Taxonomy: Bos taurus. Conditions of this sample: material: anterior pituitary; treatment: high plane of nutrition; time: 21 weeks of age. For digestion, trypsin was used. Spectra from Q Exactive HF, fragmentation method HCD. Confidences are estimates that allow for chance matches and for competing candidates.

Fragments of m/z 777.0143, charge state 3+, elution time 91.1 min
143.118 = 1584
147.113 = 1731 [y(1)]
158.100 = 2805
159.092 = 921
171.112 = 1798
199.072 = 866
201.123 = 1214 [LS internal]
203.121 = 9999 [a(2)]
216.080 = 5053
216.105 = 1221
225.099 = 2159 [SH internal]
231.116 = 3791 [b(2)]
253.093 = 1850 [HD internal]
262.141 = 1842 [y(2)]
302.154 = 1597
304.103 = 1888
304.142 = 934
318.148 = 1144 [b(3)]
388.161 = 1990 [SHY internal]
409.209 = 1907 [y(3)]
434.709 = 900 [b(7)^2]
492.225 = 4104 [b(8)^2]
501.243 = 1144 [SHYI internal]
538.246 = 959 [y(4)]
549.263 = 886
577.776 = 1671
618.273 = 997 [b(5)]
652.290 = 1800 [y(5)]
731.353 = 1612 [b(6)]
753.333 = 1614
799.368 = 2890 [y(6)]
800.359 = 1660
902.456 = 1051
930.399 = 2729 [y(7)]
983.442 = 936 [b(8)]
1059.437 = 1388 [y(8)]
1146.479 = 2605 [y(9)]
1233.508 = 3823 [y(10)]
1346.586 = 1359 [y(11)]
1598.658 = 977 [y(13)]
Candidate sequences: {"MVSHYIHDLSSEMFNEFDK": 0.99}
Modified residues: none
Formula: C103H149N25O33S2
Bond coverage: 16 of 18
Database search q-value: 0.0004
Precursor neutral mass: 2328.021 Da
Termini: one end was not made by the enzyme
Order taken from the database: M1-V2, H4-Y5